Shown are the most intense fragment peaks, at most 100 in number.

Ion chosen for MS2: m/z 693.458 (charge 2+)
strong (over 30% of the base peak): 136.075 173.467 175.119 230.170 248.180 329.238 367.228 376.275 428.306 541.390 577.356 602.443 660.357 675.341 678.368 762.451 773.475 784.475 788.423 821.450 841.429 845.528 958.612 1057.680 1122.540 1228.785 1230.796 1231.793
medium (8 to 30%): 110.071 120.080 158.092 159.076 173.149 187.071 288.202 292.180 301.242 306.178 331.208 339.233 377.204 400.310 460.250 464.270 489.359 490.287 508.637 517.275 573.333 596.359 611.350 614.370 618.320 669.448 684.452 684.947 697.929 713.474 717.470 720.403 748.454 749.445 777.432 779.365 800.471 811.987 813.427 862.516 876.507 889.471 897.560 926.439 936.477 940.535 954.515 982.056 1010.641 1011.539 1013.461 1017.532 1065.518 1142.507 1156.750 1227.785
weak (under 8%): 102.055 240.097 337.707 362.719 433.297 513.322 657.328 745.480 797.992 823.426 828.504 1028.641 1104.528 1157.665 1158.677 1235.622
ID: [+229.1629]-VVIQDLLK[+229.1629] [99%]
Elemental formula: C59[13C]8H118N12[15N]2O16; Calculated monoisotopic mass: 1384.9059 Da; Bond coverage: 7 of 7; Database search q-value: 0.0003; From protein: Replication factor C subunit 5 (CTHT_0013780, G0S1J1); Location: 106-113; Precursor neutral mass: 1384.901 Da
Annotated peaks:
| m/z | ion |
|---|---|
| 230.170 | intact tag |
| 329.238 | b(1) |
| 428.306 | b(2) |
| 784.475 | b(5) |
| 376.275 | y(1) |
| 1057.680 | y(7) |
| 602.443 | y(3) |
| 958.612 | y(6) |
| 541.390 | b(3) |
| 845.528 | y(5) |
| 301.242 | a(1) |
| 489.359 | y(2) |
| 897.560 | b(6) |
| 717.470 | y(4) |
| 669.448 | b(4) |
| 1010.641 | b(7) |
| 684.947 | prec-NH3 2+ |
| 684.452 | prec-H2O 2+ |
| 400.310 | a(2) |
| 828.504 | y(5)-NH3 |
Looks chimeric with: [+229.1629]-M[+15.9949]ISTYLGEDTFLEGVR, 3+, precursor 692.69. Ions: y(1) 175.119, y(3) 331.208, y(4) 460.250, b(2) 490.287, y(5) 573.333, b(4) 678.368, y(6) 720.403, y(7) 821.450, b(5) 841.429, y(8) 936.477, b(6) 954.515, b(7) 1011.539, y(9) 1065.518, y(10) 1122.540, y(11) 1235.622

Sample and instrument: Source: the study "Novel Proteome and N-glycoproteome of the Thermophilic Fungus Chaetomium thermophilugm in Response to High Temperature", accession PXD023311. Sample species: Thermochaetoides thermophila. The study asks how the thermophilic fungus Chaetomium thermophilum adapts to high temperature. Mycelia grown for 3 days at the minimum, optimum and maximum growth temperatures (30, 50 and 55 °C) were compared by TMT-labelled quantitative proteomics and HILIC-enriched N-glycoproteomics. Conditions of this sample: strain: CGMCC 3.17990; material: mycelium; medium: CCM medium; time: 3 days growth; temperature: 30, 50 and 55 °C mixed in one TMT set; fraction: 17. Enzyme used for proteolysis: trypsin. The measurements used Q Exactive Plus as the mass spectrometer and HCD for fragmentation.